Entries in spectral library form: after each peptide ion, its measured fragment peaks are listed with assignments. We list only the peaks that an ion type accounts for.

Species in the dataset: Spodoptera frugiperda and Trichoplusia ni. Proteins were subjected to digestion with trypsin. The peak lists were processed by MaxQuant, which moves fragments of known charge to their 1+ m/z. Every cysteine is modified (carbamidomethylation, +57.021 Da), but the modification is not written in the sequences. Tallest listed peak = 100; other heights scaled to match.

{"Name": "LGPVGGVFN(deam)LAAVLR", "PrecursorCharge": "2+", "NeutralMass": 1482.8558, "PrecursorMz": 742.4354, "msms": [[120.081,53,"immonium F"],[127.086,10,"internal GP-CO"],[155.082,23,"internal GP"],[158.092,7,"y1-NH3+"],[169.134,82,"internal PV-CO"],[171.112,4,"b2+"],[175.119,58,"y1+"],[197.128,19,"internal PV"],[201.122,12,"internal N(deam)L-CO"],[214.119,3,"internal VGG"],[229.117,14,"internal N(deam)L"],[235.107,9,"internal FN(deam)-CO"],[242.149,3,"internal AAV"],[254.149,19,"internal GPV"],[263.102,11,"internal FN(deam)"],[268.166,18,"b3+"],[271.176,17,"y2-NH3+"],[288.204,20,"y2+"],[311.171,12,"internal GPVG"],[339.240,15,"a4+"],[367.231,3,"b4+"],[458.307,4,"y4+"],[642.430,83,"y6+"],[733.439,11,"precursor-H2O++"],[757.454,44,"y7+"],[904.527,63,"y8+"],[1003.597,3,"y9+"],[1060.618,18,"y10+"],[1117.636,100,"y11+"],[1216.697,16,"y12+"]]}
ID confidence: high

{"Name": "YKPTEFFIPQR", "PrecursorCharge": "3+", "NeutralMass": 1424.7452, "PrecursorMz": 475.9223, "msms": [[112.087,1,"immonium R-NH3"],[120.081,70,"immonium F"],[136.076,11,"immonium Y"],[157.108,1,"y1-H2O+"],[158.092,2,"y1-NH3+"],[171.113,5,"internal PT-CO"],[175.119,29,"y1+"],[181.097,6,"internal PT-H2O"],[192.104,1,"y3-NH3++"],[198.123,2,"internal PQ-CO"],[199.108,7,"internal PT"],[200.618,16,"y3++"],[226.118,8,"internal PQ"],[267.149,4,"internal FF-CO"],[277.118,2,"internal EF"],[286.151,5,"y2-NH3+"],[292.166,3,"b2+"],[295.144,3,"internal FF"],[303.177,7,"y2+"],[310.138,9,"internal PTE-H2O"],[328.149,12,"internal PTE"],[382.219,3,"y3-H2O+"],[383.202,11,"y3-NH3+"],[400.230,100,"y3+"],[424.186,1,"internal EFF"],[513.314,17,"y4+"],[602.283,1,"b5-NH3+"],[619.307,3,"b5+"],[622.286,5,"internal PTEFF"],[660.381,12,"y5+"],[738.379,2,"a6+"],[749.352,2,"b6-NH3+"],[766.375,5,"b6+"],[807.450,3,"y6+"],[885.447,2,"a7+"],[896.422,2,"b7-NH3+"],[913.443,4,"b7+"]]}
ID confidence: high